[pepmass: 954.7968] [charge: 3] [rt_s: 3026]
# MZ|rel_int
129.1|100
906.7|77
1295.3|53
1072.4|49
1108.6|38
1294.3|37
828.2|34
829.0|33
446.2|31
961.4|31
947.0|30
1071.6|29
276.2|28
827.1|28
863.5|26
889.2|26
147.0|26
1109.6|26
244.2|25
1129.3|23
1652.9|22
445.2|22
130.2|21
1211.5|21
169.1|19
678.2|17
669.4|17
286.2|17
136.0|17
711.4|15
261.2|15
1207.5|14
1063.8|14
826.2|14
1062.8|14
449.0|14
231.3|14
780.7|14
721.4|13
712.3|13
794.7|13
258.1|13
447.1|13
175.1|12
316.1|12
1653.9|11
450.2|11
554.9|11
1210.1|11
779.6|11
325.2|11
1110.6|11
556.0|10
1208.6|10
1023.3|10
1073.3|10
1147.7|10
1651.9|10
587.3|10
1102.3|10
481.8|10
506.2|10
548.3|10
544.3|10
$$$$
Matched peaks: 129.1 y1-H2O, 1108.6 y9, 1294.3 y22++, 828.2 b14++, 961.4 y8, 1071.6 y18++, 276.2 b2, 147.0 y1, 1109.6 y9 M+1, 445.2 y4, 1211.5 b10, 136.0 imm(Y), 711.4 y6, 1207.5 y10, 721.4 b6, 258.1 b2-H2O or y2-NH3, 554.9 y9++, 1210.1 y20++, 1208.6 y10 M+1, 1023.3 y17++
Top hit: FKPAYNPYTEPSMEVFSYHEGLKK
ID confidence: almost certain
Other possibilities: none found
PTMs: none
Chemical formula: C134H192N30O38S
Calculated monoisotopic mass: 2861.3735 Da
Error: -1.7 ppm
Explained intensity: 38%
Bonds covered: 11 of 23
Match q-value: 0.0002
Observed mass: 2861.369 Da
Residues whose order the peaks leave open: F1-K2, P3-A4, Y5-N6, Y8-E10, P11-E14, S17-Y18, H19-E20, G21-K23

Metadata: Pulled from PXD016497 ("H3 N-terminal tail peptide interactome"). Species sampled: Xenopus laevis. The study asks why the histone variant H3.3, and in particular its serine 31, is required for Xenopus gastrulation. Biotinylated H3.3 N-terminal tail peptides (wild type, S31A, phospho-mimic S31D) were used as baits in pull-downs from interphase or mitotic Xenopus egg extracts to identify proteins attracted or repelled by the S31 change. Sample details: material: egg extract; extract: biotinylated H3.3 N-terminal tail peptide pull-down, streptavidin beads. Peptides were generated by digestion with trypsin. Spectra were acquired by HCD fragmentation; the instrument was Orbitrap Fusion. The fragment scans are low resolution (about ±0.5 m/z).